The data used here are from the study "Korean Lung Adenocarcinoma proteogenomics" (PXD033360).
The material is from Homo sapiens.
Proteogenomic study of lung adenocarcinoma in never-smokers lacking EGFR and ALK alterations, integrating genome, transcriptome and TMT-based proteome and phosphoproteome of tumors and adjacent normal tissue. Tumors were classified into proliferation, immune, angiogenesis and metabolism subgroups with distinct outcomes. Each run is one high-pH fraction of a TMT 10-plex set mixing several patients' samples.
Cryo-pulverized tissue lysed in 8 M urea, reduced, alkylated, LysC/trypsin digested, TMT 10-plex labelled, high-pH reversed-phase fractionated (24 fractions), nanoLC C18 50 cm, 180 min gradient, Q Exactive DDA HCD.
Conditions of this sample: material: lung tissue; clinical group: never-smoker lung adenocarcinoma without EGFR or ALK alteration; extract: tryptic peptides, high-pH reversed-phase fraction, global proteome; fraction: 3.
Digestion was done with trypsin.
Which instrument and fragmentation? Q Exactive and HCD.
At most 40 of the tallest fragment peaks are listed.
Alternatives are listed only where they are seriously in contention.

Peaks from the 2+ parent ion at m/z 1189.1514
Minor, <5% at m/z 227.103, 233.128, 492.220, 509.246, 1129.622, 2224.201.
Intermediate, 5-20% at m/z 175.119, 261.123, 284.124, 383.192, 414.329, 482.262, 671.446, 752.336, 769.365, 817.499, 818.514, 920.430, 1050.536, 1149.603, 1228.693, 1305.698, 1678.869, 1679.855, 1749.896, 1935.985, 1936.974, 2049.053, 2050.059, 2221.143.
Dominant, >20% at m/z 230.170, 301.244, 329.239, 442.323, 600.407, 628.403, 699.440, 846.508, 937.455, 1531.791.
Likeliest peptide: (+229.16)-VLWAFPEGVVLPAPYYGNR, secure, 99%
Calculated mass: 2376.2833 Da; Intensity explained: 96%; Bonds covered: 13 of 18; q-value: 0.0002; Source protein: Matrix-remodeling-associated protein 5 (MXRA5, Q9NR99); Position in protein: 2476-2494; Order not fixed by the main ion series: P6-E7, P12-A13, P14-Y15, Y16-N18
Fragment matches:
  175.119 y1
  509.246 y4
  769.365 y6
  937.455 y8
  1050.536 y9
  1149.603 y10
  1305.698 y12
  1531.791 y14
  1678.869 y15
  1749.896 y16
  1935.985 y17
  2049.053 y18
  329.239 b1
  442.323 b2
  628.403 b3
  699.440 b4
  846.508 b5
  1129.622 b8
  1228.693 b9
  492.220 y4-NH3
  752.336 y6-NH3
  920.430 y8-NH3
  301.244 a1
  414.329 a2
  600.407 a3
  671.446 a4
  818.514 a5
  227.103 internal PE
  233.128 internal PY-CO
  261.123 internal PY
  284.124 internal PEG
  383.192 internal PEGV
  482.262 internal PEGVV
  230.170 tag ion
  1936.974 y17 13C
  2050.059 y18 13C